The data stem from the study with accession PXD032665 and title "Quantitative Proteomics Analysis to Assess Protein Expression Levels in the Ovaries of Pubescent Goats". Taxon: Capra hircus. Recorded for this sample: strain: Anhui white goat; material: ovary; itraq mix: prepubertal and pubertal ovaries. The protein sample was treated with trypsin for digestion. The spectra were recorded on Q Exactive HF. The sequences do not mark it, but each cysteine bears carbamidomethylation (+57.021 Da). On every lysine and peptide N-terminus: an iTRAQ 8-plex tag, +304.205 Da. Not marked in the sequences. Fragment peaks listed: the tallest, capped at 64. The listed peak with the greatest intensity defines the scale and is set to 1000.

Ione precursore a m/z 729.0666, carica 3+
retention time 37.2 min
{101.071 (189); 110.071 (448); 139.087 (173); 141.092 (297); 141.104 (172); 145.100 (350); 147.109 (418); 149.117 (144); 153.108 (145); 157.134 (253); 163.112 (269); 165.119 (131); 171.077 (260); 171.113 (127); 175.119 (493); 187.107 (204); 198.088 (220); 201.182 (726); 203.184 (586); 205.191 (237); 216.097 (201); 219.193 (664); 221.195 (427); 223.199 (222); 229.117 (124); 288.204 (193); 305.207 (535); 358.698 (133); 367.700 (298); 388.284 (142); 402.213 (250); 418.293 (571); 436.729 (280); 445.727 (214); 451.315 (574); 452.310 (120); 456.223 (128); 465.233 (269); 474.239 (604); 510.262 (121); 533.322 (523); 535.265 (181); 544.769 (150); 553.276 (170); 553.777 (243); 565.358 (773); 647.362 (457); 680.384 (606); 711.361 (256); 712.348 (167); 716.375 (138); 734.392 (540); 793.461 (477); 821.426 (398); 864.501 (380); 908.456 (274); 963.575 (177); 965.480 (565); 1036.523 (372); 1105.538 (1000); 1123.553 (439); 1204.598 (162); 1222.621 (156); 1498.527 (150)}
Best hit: LDNSSSGASVVAIDNK (99%)
PTMs: only the fixed ones
Theoretical neutral mass: 2184.1847 Da
Precursor neutral mass: 2184.178 Da
Fragment assignments:
1105.538 b(9)-H2O
565.358 y(2)
680.384 y(3)
451.315 y(1)
418.293 b(1)
965.480 b(7)
734.392 b(4)
533.322 b(2)
793.461 y(4)
647.362 b(3)
1123.553 b(9)
821.426 b(5)
864.501 y(5)
1036.523 b(8)
908.456 b(6)
198.088 int. SGA-H2O
187.107 int. SV
216.097 int. SGA
963.575 y(6)
1204.598 b(10)-H2O
1222.621 b(10)
716.375 b(4)-H2O
171.113 int. VA
229.117 int. ID